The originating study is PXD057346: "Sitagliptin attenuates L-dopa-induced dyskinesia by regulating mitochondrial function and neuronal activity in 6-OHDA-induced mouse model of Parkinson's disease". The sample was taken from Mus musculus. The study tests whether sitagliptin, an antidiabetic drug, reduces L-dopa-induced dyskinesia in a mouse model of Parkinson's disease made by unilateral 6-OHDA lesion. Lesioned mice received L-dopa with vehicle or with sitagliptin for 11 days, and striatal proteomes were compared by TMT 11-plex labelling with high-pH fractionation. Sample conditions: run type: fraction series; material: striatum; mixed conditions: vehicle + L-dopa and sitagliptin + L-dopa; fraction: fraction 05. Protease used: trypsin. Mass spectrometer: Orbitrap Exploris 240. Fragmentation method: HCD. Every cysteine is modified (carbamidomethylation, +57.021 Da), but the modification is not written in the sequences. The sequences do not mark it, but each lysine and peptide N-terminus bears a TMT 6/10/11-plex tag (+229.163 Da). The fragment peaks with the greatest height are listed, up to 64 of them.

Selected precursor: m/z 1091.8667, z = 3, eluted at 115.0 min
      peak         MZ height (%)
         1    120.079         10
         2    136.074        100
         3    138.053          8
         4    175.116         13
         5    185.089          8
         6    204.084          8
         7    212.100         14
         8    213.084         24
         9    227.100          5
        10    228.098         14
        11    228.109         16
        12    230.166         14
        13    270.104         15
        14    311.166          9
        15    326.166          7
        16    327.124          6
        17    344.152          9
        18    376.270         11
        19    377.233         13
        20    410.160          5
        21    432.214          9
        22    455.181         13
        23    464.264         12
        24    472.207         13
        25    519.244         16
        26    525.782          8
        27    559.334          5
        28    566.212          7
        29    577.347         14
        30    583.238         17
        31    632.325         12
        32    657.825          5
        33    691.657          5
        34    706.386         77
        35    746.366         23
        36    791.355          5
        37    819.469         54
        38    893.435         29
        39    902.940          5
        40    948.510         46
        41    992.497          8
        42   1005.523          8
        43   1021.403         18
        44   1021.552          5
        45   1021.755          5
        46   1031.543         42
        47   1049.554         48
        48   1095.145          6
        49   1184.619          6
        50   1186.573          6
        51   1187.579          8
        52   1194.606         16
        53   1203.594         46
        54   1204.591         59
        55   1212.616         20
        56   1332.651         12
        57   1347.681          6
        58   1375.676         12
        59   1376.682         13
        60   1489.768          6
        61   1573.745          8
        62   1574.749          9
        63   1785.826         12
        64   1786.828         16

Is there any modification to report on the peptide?
The answer is no.

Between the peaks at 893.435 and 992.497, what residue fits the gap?
Difference 99.062, in line with valine (V) (residue mass 99.068).

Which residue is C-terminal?
R (arginine).

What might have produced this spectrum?
FSIEIETYYLPDGGQQPNVFNLSGAER - 0.99

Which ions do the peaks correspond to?
136.074,imm Y
706.386,b4
1204.591,y11 iso1
819.469,b5
1049.554,b7
948.510,b6
1203.594,y11
1031.543,b7-H2O
893.435,y8
213.084,int PD
746.366,y7
1212.616,b8
583.238,int PDGGQQ
1786.828,y17 iso1
1194.606,b8-H2O
519.244,y5
270.104,int PDG
577.347,b3
212.100,int PN
230.166,whole tag
175.116,y1
455.181,int PDGGQ
1376.682,b9 iso1
377.233,b1
1375.676,b9
632.325,y6
464.264,b2
1785.826,y17
120.079,imm F
432.214,y4
1574.749,y15 iso1
311.166,int PNV
1573.745,y15
992.497,y9
185.089,int PD-CO
1187.579,y11-NH3 iso1
326.166,int LPD
327.124,int PDGG
1186.573,y11-NH3
1347.681,a9
1184.619,a8
559.334,b3-H2O

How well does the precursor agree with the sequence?
The computed m/z is 1091.8804; the error is therefore -12.5 ppm.